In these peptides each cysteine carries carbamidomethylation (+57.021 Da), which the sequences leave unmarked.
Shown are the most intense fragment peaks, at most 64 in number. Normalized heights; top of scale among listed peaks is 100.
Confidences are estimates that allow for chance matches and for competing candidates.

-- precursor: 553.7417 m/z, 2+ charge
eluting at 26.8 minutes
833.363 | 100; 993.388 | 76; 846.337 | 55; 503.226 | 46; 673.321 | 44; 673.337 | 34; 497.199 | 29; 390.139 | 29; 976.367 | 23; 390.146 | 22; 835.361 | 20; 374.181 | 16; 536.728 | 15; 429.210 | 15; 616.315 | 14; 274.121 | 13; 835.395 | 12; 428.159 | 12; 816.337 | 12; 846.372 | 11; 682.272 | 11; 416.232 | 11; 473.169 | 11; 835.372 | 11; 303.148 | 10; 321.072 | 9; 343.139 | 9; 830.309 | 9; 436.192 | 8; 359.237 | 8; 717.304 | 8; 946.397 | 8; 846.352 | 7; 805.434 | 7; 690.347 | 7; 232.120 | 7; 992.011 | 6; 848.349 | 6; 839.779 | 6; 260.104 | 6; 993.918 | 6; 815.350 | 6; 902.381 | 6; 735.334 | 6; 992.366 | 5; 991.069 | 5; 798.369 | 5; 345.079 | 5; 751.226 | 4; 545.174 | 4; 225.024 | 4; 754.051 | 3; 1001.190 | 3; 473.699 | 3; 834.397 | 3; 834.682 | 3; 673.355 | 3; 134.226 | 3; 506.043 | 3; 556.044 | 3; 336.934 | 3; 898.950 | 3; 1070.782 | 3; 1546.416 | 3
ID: ICCGIIY[Phospho]K
Assignment confidence: firm, 99%
Other contenders: none
Modifications: phosphorylation on Y7; Molecular formula: C45H76N11O15PS2; Monoisotopic mass: 1105.4701 Da; Precursor error: -1.2 ppm; Bonds covered: 6 of 7; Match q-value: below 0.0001; Protein match: SIN3-HDAC complex-associated factor (SINHCAF, Q9NP50); Location: 172-179
Identified fragments:
833.363 | 100 y6; 993.388 | 76 y7; 846.337 | 55 unknown; 503.226 | 46 y3; 673.321 | 44 unknown; 673.337 | 34 y5; 497.199 | 29 y7++; 390.139 | 29 unknown; 976.367 | 23 y7-NH3; 390.146 | 22 y2; 835.361 | 20 unknown; 374.181 | 16 unknown; 536.728 | 15 unknown; 429.210 | 15 unknown; 616.315 | 14 y4; 274.121 | 13 b2; 835.395 | 12 unknown; 428.159 | 12 unknown; 816.337 | 12 y6-NH3; 846.372 | 11 unknown; 682.272 | 11 unknown; 416.232 | 11 unknown; 473.169 | 11 b4-H2O; 835.372 | 11 unknown; 303.148 | 10 unknown; 321.072 | 9 unknown; 343.139 | 9 unknown; 830.309 | 9 unknown; 436.192 | 8 unknown; 359.237 | 8 unknown; 717.304 | 8 unknown; 946.397 | 8 unknown; 846.352 | 7 unknown; 805.434 | 7 unknown; 690.347 | 7 unknown; 232.120 | 7 unknown; 992.011 | 6 unknown; 848.349 | 6 unknown; 839.779 | 6 unknown; 260.104 | 6 unknown; 993.918 | 6 unknown; 815.350 | 6 unknown; 902.381 | 6 unknown; 735.334 | 6 unknown; 992.366 | 5 unknown; 991.069 | 5 unknown; 798.369 | 5 unknown; 345.079 | 5 unknown; 751.226 | 4 unknown; 545.174 | 4 unknown; 225.024 | 4 unknown; 754.051 | 3 unknown; 1001.190 | 3 unknown; 473.699 | 3 unknown; 834.397 | 3 unknown; 834.682 | 3 unknown; 673.355 | 3 unknown; 134.226 | 3 unknown; 506.043 | 3 unknown; 556.044 | 3 unknown; 336.934 | 3 unknown; 898.950 | 3 unknown; 1070.782 | 3 unknown; 1546.416 | 3 unknown

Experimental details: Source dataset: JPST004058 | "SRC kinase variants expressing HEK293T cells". The sample under study is from Homo sapiens. Recorded for this sample: strain: HEK293T; material: cell lysate; extract: TiO2 phosphopeptide enrichment. Digestion was done with trypsin.